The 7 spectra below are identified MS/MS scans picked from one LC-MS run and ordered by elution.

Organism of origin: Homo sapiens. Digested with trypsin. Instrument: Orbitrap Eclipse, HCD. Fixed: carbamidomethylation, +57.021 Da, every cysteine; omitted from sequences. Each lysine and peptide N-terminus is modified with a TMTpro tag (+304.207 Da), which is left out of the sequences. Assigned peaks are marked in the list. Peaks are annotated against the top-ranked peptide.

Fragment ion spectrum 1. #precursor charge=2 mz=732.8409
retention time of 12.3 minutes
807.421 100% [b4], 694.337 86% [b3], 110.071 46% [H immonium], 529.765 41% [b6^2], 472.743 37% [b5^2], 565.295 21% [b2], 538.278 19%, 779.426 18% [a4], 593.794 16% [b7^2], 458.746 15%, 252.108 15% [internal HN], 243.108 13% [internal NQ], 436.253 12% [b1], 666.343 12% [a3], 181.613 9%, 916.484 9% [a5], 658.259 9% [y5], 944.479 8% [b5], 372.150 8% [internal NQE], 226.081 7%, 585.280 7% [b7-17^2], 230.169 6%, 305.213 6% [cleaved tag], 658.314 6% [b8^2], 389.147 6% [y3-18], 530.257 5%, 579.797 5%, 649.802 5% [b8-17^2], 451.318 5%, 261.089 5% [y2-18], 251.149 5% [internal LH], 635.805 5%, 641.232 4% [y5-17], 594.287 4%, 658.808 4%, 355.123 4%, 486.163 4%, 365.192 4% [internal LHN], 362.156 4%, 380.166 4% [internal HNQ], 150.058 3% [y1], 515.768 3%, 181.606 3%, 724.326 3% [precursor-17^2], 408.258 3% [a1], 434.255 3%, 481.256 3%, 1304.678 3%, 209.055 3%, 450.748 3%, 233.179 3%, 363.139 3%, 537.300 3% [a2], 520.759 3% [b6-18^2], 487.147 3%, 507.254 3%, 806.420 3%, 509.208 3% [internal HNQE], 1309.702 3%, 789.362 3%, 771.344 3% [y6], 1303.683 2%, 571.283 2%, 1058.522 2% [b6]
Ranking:
1. MEELHNQEM: 99%
Matched intensity: 78%
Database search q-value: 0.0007
Precursor neutral mass: 1463.667 Da
Order not shown by the fragments: none

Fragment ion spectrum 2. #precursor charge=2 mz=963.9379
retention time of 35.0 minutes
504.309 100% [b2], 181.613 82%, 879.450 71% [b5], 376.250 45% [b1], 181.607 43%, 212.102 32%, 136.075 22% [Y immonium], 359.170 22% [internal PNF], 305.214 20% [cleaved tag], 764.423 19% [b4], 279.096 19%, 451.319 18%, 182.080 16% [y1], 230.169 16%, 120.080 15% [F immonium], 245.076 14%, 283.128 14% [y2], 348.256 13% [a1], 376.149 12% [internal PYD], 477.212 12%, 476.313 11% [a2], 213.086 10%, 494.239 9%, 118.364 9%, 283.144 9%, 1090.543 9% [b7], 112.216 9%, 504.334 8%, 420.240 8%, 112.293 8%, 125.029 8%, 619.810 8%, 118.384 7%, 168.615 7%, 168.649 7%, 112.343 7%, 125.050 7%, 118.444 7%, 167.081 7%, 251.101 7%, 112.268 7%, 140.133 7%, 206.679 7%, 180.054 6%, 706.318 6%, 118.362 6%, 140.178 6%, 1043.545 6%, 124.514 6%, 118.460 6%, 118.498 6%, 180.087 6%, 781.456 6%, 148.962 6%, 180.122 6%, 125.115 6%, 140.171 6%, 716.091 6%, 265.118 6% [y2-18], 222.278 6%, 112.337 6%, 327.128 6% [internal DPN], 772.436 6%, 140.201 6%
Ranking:
1. AQPYDPNFYDETY: 99%
Matched intensity: 44%
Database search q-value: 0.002
Precursor neutral mass: 1925.861 Da
Order not shown by the fragments: P3-Y4, P6-N7, F8-E11

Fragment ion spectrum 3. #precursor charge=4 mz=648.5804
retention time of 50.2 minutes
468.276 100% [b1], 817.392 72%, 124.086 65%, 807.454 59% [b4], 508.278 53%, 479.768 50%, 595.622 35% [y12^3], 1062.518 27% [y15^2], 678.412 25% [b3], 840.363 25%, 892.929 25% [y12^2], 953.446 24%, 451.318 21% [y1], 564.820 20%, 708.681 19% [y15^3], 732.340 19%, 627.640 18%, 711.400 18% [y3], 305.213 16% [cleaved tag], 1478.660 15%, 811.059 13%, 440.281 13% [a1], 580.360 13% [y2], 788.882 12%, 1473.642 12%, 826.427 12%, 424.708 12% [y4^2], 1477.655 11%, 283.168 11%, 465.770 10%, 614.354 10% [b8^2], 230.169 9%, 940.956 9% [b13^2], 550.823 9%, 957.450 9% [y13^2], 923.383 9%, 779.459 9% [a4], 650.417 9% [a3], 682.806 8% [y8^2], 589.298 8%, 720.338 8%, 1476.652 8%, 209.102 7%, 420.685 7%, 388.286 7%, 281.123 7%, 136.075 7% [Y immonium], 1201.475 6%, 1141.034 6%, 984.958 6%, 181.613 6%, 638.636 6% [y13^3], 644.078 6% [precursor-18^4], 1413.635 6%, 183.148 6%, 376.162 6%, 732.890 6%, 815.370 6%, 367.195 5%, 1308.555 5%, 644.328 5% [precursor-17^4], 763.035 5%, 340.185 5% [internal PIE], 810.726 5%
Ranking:
1. YPIEHGIITNWDDMEK + a sodium ion in place of a proton (+21.982 Da) (site open): 90%
Precursor neutral mass: 2590.292 Da

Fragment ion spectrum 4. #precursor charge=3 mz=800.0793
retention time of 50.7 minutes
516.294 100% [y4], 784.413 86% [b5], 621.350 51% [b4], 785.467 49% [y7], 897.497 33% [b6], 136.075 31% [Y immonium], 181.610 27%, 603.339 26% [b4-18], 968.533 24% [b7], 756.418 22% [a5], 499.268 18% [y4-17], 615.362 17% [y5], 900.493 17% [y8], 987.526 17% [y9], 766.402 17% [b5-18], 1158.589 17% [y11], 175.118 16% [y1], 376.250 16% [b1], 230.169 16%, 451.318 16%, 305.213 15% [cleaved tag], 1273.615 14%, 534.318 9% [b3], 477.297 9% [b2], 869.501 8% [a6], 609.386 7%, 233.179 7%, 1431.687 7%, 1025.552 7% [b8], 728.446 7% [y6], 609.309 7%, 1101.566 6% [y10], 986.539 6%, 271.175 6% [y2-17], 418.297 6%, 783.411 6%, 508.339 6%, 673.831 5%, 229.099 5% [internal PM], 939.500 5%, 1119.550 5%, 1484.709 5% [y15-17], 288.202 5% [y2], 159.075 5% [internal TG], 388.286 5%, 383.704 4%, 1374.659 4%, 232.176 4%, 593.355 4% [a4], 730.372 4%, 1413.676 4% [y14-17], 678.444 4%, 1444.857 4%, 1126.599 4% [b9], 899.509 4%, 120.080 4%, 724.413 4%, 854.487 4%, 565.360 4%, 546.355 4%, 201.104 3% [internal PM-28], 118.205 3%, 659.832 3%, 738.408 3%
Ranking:
1. ATGSYIAGTNGNSN[Deamidated]GLVPMLR: 98%
Matched intensity: 76%
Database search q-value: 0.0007
Precursor neutral mass: 2397.216 Da
Order not shown by the fragments: P18-M19

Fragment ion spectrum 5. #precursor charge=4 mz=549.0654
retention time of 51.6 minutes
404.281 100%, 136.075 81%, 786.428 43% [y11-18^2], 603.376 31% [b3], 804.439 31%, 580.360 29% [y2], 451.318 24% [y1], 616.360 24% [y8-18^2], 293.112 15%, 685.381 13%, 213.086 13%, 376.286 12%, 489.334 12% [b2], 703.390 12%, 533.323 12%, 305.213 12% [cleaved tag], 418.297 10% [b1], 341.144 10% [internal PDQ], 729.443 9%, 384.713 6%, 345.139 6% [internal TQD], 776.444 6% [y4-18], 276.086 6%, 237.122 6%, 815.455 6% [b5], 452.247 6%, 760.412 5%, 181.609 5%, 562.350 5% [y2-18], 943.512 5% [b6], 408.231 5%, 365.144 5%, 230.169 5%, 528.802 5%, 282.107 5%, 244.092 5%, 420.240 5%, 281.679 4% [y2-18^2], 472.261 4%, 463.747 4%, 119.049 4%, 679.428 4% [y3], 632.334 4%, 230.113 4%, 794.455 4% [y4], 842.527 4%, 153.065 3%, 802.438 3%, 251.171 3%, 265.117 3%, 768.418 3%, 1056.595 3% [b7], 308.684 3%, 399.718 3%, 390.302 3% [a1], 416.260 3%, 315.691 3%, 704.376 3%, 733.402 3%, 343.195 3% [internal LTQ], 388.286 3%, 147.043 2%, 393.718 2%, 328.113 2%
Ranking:
1. IANPDQLLTQDVEK at M+1: 99%
Matched intensity: 36%
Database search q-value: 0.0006
Precursor neutral mass: 2192.232 Da (M+1 peak)
Order not shown by the fragments: P4-D5, L8-Q10

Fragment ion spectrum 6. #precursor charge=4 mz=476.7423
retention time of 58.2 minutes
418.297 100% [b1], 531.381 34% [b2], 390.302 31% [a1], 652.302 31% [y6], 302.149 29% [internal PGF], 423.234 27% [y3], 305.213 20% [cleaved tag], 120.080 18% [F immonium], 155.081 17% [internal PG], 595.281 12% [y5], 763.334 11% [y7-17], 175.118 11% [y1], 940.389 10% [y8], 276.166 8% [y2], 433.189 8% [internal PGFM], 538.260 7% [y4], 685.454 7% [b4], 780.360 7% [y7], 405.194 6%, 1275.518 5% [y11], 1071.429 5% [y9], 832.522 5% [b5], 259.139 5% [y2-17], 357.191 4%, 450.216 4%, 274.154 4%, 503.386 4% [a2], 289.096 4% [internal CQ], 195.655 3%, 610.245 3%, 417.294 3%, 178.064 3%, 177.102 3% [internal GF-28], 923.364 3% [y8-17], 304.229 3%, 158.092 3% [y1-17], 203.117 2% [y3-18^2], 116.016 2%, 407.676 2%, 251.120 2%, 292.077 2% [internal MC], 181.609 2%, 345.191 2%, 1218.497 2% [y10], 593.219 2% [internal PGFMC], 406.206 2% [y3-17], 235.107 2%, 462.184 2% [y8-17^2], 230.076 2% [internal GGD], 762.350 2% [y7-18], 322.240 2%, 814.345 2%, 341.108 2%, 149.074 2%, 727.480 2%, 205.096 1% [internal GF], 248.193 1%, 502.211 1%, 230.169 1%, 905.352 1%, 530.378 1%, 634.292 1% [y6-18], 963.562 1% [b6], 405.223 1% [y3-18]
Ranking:
1. IIPGFMCQGGDFTR at M+1: 99%
Matched intensity: 88%
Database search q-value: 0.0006
Precursor neutral mass: 1902.940 Da (M+1 peak)
Order not shown by the fragments: none

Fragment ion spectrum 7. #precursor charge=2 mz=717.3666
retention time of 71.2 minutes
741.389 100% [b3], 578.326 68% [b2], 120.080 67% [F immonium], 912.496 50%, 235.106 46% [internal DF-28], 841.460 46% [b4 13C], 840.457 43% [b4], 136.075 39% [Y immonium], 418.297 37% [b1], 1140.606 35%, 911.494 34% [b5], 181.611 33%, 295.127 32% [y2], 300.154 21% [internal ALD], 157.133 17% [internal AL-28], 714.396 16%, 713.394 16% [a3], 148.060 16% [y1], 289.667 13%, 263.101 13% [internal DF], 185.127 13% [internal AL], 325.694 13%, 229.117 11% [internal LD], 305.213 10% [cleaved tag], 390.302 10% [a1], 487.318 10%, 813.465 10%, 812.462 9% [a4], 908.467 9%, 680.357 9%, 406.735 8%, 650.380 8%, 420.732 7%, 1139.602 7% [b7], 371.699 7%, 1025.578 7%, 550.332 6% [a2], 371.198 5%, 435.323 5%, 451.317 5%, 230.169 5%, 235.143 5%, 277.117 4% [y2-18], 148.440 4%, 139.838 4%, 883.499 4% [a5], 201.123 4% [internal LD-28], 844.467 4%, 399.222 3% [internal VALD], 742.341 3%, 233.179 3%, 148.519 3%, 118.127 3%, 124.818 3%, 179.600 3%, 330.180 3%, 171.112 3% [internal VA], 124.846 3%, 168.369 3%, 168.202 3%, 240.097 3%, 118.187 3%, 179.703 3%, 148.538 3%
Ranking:
1. LCYVALDFE: 99%
Matched intensity: 68%
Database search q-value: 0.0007
Precursor neutral mass: 1432.719 Da
Order not shown by the fragments: L6-D7